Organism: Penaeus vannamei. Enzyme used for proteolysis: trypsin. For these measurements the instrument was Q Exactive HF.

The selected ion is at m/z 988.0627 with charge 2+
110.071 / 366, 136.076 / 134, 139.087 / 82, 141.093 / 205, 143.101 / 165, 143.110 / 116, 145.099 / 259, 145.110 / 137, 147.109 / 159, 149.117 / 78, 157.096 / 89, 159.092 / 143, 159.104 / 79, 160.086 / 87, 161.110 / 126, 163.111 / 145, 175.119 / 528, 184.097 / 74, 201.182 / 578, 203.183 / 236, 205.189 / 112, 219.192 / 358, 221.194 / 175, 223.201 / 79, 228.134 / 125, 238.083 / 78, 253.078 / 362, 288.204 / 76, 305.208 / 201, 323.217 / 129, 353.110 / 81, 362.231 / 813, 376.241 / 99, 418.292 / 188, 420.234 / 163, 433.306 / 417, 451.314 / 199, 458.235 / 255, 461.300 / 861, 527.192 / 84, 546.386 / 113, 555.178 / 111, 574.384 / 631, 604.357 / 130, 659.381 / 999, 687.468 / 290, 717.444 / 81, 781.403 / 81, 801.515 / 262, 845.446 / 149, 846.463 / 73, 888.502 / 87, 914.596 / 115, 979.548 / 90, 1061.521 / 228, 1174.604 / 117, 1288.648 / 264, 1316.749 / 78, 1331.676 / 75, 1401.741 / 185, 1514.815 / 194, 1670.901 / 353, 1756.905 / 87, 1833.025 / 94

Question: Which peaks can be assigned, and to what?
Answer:
175.119: y1
228.134: int(IN)
288.204: y2
362.231: b1
433.306: a2
461.300: b2
546.386: a3
574.384: b3
659.381: y6
687.468: b4
801.515: b5
845.446: y8
914.596: b6
979.548: prec-17^2+
1061.521: y10
1174.604: y11
1288.648: y12
1316.749: b10
1401.741: y13
1514.815: y14
1670.901: b14-17

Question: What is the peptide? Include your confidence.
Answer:
  [iTRAQ8plex]-GVLINISEADGSNLIR (0.99)